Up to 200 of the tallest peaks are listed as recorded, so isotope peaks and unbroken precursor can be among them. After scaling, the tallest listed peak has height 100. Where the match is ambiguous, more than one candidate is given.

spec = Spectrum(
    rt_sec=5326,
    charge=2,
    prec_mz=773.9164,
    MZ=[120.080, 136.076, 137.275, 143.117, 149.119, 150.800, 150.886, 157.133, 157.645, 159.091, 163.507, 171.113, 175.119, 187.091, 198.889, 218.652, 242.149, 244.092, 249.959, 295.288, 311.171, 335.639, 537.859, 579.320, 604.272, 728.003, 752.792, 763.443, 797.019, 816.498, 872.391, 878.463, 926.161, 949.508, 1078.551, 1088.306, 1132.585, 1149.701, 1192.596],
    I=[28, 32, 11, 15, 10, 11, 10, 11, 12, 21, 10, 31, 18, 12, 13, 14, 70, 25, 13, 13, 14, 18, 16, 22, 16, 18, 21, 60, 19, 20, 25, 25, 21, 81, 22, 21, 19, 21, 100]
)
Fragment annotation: 175.119 = y1 +R; 579.320 = y5; 763.443 = y7 +AL; 878.463 = y8 +D; 949.508 = y9 +A; 1078.551 = y10 +E; 1192.596 = y11 +N; 171.113 = b2 +VA; 242.149 = b3 +A; 143.117 = a2; 244.092 = internal NE; 120.080 = F immonium
Call: VAALNEADALLSGFR (0.99)
Monoisotopic mass: 1545.8151 Da | Precursor mass error: +2.0 ppm | Share of listed intensity explained: 53% | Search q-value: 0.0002 | From protein: Uncharacterized protein (THSYN_09870, A0A2K8U6K0) | Observed mass: 1545.818 Da | Order taken from the database: V1-A2, A9-L10, L11-F14

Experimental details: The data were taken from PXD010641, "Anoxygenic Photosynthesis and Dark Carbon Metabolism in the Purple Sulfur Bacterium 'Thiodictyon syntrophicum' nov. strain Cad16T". The origin of the sample is Candidatus Thiodictyon syntrophicum str. Cad16. The sample: strain: Cad16T; genome: GCA_002813775.1; material: cells from in situ dialysis bag culture; medium: autotrophic Pfennig's medium II; setting: Lake Cadagno chemocline, in situ. The protein sample was treated with trypsin for digestion. Tandem mass spectra were obtained on Q Exactive by means of HCD fragmentation.